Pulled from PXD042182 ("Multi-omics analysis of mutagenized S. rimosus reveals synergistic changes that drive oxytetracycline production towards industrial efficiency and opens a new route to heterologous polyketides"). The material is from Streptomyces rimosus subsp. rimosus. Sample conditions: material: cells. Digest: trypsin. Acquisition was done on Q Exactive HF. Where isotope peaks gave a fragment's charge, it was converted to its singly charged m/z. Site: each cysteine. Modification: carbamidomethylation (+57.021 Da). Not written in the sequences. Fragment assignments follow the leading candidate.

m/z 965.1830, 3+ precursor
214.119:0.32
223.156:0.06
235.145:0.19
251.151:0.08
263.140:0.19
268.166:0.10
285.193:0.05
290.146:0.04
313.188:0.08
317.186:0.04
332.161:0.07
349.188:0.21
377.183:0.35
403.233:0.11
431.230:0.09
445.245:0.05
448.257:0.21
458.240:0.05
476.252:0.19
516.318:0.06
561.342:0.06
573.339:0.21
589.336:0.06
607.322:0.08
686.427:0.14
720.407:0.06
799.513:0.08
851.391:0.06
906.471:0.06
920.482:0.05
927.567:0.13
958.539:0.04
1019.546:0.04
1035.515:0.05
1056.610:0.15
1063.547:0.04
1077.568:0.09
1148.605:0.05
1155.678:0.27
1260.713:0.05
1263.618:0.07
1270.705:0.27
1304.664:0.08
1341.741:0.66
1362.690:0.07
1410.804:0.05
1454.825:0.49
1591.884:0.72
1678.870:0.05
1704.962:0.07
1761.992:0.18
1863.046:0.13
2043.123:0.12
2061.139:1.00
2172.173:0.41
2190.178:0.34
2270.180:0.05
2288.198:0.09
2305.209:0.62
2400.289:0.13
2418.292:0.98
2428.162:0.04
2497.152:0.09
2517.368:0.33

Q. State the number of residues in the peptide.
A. 27 residues in total.

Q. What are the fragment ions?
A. 290.146 y2; 403.233 y3; 516.318 y4; 573.339 y5; 686.427 y6; 799.513 y7; 927.567 y8; 1056.610 y9; 1155.678 y10; 1270.705 y11; 1341.741 y12; 1454.825 y13; 1591.884 y14; 1704.962 y15; 1761.992 y16; 1863.046 y17; 2061.139 y19; 2190.178 y20; 2305.209 y21; 2418.292 y22; 2517.368 y23; 214.119 b3; 377.183 b4; 476.252 b5; 589.336 b6; 2043.123 y19-H2O; 2172.173 y20-H2O; 2288.198 y21-NH3; 2400.289 y22-H2O; 458.240 b5-H2O; 349.188 a4; 448.257 a5; 561.342 a6; 223.156 int(LH-CO); 235.145 int(VY-CO); 251.151 int(LH); 263.140 int(VY); 607.322 int(PTTGLH)

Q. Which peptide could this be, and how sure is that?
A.
- GGVYVLDEPTTGLHLADVEQLLGLLDR: 0.99

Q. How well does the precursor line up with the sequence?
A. That is an error of +1.3 ppm, since the calculated m/z is 965.1817.

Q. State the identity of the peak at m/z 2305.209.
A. The m/z 2305.209 peak is y21, meaning the last 21 residues (DEPTTGLHLADVEQLLGLLDR), charge 1+.

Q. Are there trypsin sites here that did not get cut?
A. None were missed.